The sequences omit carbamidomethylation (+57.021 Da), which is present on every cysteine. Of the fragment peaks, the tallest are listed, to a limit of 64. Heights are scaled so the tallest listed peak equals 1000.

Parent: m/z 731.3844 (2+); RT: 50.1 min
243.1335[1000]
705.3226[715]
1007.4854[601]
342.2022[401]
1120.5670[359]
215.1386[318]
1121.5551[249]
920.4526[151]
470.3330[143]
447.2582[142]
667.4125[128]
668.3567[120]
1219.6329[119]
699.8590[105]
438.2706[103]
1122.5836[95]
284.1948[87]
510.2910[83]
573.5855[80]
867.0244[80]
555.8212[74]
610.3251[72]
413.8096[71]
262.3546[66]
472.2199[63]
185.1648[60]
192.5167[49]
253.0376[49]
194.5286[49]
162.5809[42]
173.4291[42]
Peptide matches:
- IEVISSKPCATEK - 90%
Molecular formula: C62H108N16O22S; Monoisotopic mass: 1460.7545 Da; Intensity explained: 65%; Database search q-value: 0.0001; Source protein: NADP-dependent malic enzyme (B9G79_09885, A0A1Z3N8R4); Position in protein: 30-42; Taxon: Bdellovibrio bacteriovorus; Measured neutral mass: 1460.754 Da
Peak labels: b2 = 243.1335 | y6 = 705.3226 | y9 = 1007.4854 | b3 = 342.2022 | y10 = 1120.5670 | a2 = 215.1386 | y8 = 920.4526 | y11 = 1219.6329 | y11²⁺ = 610.3251

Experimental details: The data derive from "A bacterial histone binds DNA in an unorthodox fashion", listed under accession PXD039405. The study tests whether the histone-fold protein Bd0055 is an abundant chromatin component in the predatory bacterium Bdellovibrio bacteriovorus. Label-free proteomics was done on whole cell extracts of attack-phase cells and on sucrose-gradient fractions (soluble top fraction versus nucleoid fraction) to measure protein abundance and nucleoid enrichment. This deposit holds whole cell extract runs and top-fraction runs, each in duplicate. Sample conditions: organism: Bdellovibrio bacteriovorus; material: cells; extract: whole cell extract; method: Q Exactive, HCD, 120 min gradient. The protease here was trypsin. Fragmentation was carried out by HCD.